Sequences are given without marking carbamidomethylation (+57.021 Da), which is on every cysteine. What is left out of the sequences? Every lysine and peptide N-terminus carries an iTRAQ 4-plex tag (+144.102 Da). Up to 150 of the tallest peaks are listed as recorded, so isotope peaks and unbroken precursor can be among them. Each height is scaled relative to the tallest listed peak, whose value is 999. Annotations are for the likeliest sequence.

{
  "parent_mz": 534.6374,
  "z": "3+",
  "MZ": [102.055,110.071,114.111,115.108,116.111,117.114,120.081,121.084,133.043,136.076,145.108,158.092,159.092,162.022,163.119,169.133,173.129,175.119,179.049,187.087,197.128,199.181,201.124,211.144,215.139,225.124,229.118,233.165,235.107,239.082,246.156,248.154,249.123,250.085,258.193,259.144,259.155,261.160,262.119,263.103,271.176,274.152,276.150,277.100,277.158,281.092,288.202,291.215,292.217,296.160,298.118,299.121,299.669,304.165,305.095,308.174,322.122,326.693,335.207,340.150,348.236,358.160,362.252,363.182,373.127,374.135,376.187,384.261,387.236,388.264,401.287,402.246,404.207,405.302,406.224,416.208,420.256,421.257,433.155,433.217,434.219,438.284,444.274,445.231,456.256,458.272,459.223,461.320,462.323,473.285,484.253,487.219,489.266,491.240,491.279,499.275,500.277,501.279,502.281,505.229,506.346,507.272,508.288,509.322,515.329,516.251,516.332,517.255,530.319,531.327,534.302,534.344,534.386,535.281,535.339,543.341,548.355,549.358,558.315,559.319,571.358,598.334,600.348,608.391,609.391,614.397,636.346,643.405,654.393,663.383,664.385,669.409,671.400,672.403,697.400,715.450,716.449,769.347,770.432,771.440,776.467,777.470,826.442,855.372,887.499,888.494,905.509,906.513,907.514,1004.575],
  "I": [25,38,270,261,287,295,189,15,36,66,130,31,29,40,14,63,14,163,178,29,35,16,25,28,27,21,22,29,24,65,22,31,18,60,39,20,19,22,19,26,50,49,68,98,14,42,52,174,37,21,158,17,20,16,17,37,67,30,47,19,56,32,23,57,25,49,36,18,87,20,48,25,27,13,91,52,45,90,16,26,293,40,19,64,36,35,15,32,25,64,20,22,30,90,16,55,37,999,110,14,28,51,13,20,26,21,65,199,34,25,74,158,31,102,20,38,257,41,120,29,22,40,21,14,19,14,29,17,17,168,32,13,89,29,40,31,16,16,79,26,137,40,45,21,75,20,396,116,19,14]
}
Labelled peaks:
175.119,y1
288.202,y2
401.287,y3
548.355,y4
663.383,y5
776.467,y6
905.509,y7
1004.575,y8
274.152,b1
387.236,b2
501.279,b3
598.334,b4
697.400,b5
826.442,b6
158.092,y1-NH3
271.176,y2-NH3
384.261,y3-NH3
887.499,y7-H2O
484.253,b3-NH3
246.156,a1
473.285,a3
669.409,a5
169.133,int PV-CO
197.128,int PV
201.124,int VE-CO
229.118,int VE
233.165,int FL-CO
235.107,int DF-CO
261.160,int FL
263.103,int DF
340.150,int ELD-H2O
358.160,int ELD
376.187,int LDF
505.229,int ELDF
102.055,immonium E
120.081,immonium F
145.108,intact tag
114.111,reporter ion
115.108,reporter ion
116.111,reporter ion
117.114,reporter ion
121.084,immonium F 13C
502.281,b3 13C
549.358,y4 13C
664.385,y5 13C
777.470,y6 13C
906.513,y7 13C
907.514,y7 13C2
Suggested sequence: ELNPVELDFLLR (0.99)
Monoisotopic mass: 1600.8946 Da; Error: -2.7 ppm; Matched intensity: 52%; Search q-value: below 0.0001; From protein: Dynein axonemal heavy chain 17 (Dnah17, Q69Z23); Residues whose order the peaks leave open: none

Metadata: Species of origin: Mus musculus. The sample: material: sperm; itraq mix: Cmtm4 knockout and wild type. Enzyme used for proteolysis: trypsin. The instrument used was Q Exactive.